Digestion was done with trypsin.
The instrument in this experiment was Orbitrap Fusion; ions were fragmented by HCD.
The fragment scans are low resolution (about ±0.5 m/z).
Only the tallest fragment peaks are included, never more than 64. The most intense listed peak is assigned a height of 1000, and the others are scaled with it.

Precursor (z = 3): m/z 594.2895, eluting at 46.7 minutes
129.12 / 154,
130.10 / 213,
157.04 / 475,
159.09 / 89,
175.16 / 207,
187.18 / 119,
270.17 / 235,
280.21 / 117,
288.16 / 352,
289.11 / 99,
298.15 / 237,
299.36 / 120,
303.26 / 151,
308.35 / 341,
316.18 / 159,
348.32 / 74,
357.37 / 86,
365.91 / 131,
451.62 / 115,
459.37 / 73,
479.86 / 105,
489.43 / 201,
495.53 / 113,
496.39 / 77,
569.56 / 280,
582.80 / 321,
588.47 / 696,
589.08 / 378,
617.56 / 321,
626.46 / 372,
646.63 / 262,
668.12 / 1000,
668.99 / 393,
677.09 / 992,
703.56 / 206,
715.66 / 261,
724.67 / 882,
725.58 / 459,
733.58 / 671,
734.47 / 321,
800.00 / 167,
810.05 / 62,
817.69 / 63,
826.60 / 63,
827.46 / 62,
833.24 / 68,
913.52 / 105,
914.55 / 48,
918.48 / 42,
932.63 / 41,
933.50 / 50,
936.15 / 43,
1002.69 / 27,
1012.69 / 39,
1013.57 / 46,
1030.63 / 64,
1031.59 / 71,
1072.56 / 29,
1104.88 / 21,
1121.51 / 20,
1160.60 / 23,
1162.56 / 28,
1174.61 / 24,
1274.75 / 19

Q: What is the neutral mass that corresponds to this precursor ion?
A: In daltons, 1779.847, from (m/z − 1.00728) × 3.

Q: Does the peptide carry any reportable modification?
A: Negative.

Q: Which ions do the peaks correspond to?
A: 175.16 y1 +R; 303.26 y2 +Q; 459.37 y3 +R; 308.35 y4^2 +R; 365.91 y5^2 +D; 495.53 y7^2 +ME; 569.56 y8^2 +F; 626.46 y9^2 +N; 677.09 y10^2 +T; 451.62 y10^3; 733.58 y11^2 +L; 489.43 y11^3; 826.60 y12^2 +W; 316.18 b2 +EW; 157.04 y1-H2O; 298.15 b2-H2O; 288.16 a2; 588.47 precursor-H2O^3; 159.09 imm. W

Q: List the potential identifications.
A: EWLTNFMEDRRQR
Estimated probability: 0.99

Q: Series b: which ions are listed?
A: b2.

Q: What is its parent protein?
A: DNA topoisomerase 2-alpha (TOP2A, P11388), residues 663 to 675; number of other genes with the same peptide: 1.